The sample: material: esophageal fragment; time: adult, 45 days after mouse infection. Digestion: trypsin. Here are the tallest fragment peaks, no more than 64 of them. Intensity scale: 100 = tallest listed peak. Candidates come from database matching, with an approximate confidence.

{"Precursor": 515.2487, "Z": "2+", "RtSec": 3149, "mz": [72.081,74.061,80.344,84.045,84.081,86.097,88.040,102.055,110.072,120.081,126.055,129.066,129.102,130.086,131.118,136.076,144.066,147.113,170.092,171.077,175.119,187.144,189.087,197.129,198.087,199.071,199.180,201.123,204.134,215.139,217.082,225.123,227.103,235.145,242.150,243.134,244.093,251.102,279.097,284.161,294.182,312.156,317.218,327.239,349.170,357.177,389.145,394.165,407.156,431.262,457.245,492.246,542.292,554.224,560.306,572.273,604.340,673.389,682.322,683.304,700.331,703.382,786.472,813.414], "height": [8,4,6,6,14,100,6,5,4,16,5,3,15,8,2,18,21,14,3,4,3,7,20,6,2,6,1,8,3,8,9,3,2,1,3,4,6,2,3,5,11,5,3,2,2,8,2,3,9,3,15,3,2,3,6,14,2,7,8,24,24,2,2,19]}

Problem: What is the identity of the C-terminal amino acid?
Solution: Lysine, written K.

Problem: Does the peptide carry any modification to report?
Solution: No, none.

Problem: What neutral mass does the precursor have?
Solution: From (m/z − 1.00728) × 2 we get 1028.483 Da.

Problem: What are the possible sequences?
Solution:
1. DTIQDYFK [0.99]

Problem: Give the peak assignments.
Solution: Imm-T 74.061; Imm-Q-NH3 84.045; Imm-K-NH3 84.081; Imm-L/I 86.097; a1+ 88.040; Imm-F 120.081; y1-H2O+ 129.102; y1-NH3+ 130.086; Imm-Y 136.076; y1+ 147.113; int(TI-CO) 187.144; a2+ 189.087; int(TI-H2O) 197.129; b2-H2O+ 199.071; int(TI) 215.139; b2+ 217.082; int(IQ) 242.150; int(QD) 244.093; int(DY-CO) 251.102; int(DY) 279.097; y2+ 294.182; b3-H2O+ 312.156; int(IQD) 357.177; int(QDY) 407.156; y3+ 457.245; int(QDYF) 554.224; y4+ 572.273; y5-H2O+ 682.322; y5-NH3+ 683.304; y5+ 700.331; y6+ 813.414
Likely interfering peptide: ELLLENLGK, 2+, precursor 514.80. Ions: y2+ 204.134; b2+ 243.134; y3+ 317.218; y4+ 431.262; y5+ 560.306; y6+ 673.389; y7+ 786.472